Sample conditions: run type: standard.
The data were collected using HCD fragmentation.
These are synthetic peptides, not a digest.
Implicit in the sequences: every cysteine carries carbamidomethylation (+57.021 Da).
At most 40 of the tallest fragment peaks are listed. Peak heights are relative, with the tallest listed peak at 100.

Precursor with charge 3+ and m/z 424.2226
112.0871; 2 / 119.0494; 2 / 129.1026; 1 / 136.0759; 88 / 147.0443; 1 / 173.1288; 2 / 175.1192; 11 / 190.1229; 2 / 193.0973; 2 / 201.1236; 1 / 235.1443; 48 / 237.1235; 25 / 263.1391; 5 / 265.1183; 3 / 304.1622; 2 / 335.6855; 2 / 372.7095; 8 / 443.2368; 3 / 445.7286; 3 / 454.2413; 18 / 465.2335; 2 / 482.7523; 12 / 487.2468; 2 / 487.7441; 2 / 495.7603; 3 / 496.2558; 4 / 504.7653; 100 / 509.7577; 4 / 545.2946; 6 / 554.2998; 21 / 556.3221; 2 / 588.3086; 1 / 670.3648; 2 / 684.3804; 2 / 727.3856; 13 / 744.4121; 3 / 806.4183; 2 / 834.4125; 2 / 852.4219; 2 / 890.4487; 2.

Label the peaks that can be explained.
112.09: imm. R-NH3 | 136.08: imm. Y | 173.13: int VT-CO | 175.12: y1 | 201.12: int VT | 235.14: a2 | 237.12: int TY-CO | 263.14: b2 | 265.12: int TY | 304.16: y2 | 335.69: y5-NH3++ | 372.71: y6++ | 443.24: y3-NH3 | 445.73: y7-NH3++ | 454.24: y7++ | 495.76: y8-H2O++ | 496.26: y8-NH3++ | 504.77: y8++ | 545.29: y9-H2O++ | 554.30: y9++ | 556.32: y4-NH3 | 670.36: y5-NH3 | 727.39: y6-NH3 | 744.41: y6 | 890.45: y7-NH3

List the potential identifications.
YVTYGNIRER
Confidence: 0.99
Other contenders: none in contention

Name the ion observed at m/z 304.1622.
It is y2 at m/z 304.1622: the last 2 residues (ER), charge 1+.

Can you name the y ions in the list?
y1, y2, y6, y7, y8 and y9.